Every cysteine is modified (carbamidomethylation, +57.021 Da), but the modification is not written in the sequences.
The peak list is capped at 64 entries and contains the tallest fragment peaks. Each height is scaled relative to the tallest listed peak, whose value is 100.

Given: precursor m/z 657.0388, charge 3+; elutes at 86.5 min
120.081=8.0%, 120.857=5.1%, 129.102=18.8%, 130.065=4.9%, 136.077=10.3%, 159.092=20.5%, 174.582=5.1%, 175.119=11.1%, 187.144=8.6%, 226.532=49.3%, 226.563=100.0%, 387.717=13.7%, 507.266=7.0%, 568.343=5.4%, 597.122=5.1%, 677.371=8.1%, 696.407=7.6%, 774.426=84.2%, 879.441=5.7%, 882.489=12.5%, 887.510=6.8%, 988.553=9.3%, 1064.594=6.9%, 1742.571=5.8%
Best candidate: ASKPALGAWVTLPGIFNAR (0.99)
Elemental formula: C92H145N25O23
Share of listed intensity explained: 48%
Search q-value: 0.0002
Protein match: HpcH/HpaI aldolase/citrate lyase domain-containing protein (FOMPIDRAFT_1165948, S8E3M1)
Residues: 12-30
Observed mass: 1968.095 Da
Assigned peaks: y7 (774.426), Imm-W (159.092), y7 2+ (387.717), b9 (882.489), y1 (175.119), y9 (988.553), y6 (677.371), Imm-F (120.081), b8 (696.407), y4 (507.266), b11-H2O (1064.594), y8 (887.510), b6 (568.343)

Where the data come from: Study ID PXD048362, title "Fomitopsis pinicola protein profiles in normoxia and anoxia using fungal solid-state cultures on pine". Taxonomy: Fomitopsis pinicola. Enzyme: trypsin. Spectra were acquired on Orbitrap Exploris 480.